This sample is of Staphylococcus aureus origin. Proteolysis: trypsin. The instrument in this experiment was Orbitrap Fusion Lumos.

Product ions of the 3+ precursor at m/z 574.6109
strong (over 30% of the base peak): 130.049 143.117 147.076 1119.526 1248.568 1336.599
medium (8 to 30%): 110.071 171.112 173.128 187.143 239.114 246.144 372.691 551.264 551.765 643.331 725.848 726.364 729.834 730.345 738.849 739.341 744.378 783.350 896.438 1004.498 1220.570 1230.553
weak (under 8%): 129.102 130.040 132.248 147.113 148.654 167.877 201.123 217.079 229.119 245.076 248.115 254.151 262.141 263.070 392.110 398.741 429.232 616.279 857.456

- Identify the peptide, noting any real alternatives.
  * HTAPHVTLM[Oxidation]DEIDVQ - 0.99

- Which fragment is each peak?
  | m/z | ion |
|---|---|
| 147.076 | y1+ |
| 246.144 | y2+ |
| 239.114 | b2+ |
| 643.331 | b6+ |
| 744.378 | b7+ |
| 372.691 | b7++ |
| 857.456 | b8+ |
| 429.232 | b8++ |
| 1004.498 | b9+ |
| 1119.526 | b10+ |
| 1248.568 | b11+ |
| 738.849 | b13++ |
| 130.049 | y1-NH3+ |
| 229.119 | y2-NH3+ |
| 726.364 | b7-H2O+ |
| 551.264 | b10-H2O++ |
| 1230.553 | b11-H2O+ |
| 729.834 | b13-H2O++ |
| 1220.570 | a11+ |
| 173.128 | internal VT-CO |
| 201.123 | internal VT |
| 245.076 | internal DE |
| 263.070 | internal M[Oxidation]D |
| 392.110 | internal M[Oxidation]DE |
| 110.071 | imm(H) |

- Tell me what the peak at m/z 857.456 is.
  Ion: b8+. m/z: 857.456. Corresponds to the first 8 residues (HTAPHVTL), charge 1+.